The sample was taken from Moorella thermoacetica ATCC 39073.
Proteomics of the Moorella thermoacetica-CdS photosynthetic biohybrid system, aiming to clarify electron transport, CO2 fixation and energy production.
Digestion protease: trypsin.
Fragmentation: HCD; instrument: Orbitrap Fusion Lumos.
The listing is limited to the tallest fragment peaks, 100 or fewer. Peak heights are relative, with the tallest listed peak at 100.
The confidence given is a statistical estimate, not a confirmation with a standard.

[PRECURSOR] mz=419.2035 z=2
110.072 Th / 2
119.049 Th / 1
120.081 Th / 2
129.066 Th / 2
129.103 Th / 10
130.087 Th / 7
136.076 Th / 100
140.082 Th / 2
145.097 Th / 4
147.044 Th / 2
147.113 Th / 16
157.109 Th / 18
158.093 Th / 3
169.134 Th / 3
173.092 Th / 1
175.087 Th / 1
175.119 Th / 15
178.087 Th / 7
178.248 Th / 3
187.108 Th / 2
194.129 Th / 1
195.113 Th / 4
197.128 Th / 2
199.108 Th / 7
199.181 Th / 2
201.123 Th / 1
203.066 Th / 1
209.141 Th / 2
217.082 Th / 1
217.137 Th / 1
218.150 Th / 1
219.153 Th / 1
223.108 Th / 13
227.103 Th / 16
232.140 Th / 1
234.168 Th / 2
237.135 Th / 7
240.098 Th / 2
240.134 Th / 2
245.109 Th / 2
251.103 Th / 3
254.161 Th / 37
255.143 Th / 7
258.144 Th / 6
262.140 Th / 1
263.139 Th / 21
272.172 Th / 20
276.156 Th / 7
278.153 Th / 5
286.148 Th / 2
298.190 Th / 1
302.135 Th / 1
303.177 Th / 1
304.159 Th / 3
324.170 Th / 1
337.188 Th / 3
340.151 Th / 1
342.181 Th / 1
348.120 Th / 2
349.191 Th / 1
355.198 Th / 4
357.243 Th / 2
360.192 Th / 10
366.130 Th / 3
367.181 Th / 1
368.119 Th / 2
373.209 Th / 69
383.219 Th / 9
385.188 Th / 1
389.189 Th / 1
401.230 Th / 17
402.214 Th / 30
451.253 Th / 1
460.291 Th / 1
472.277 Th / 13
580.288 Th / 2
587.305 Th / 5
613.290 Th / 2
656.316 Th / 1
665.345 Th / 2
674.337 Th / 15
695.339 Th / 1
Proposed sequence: YSDVPEK
Estimated probability: 0.99
Other possibilities: none close
Molecular formula: C37H56N8O14 | Calculated monoisotopic mass: 836.3916 Da | Matched intensity: 51% | Order not fixed by the main ion series: none
Peak labels: 129.103 [y(1)-H2O] | 130.087 [y(1)-NH3] | 136.076 [immonium Y] | 147.113 [y(1)] | 169.134 [internal VP-CO] | 197.128 [internal VP] | 199.108 [internal PE-CO] | 203.066 [internal SD] | 223.108 [a(2)] | 227.103 [internal PE] | 251.103 [b(2)] | 258.144 [y(2)-H2O] | 276.156 [y(2)] | 302.135 [internal SDV] | 348.120 [b(3)-H2O] | 355.198 [y(3)-H2O] | 366.130 [b(3)] | 373.209 [y(3)] | 472.277 [y(4)] | 587.305 [y(5)] | 674.337 [y(6)]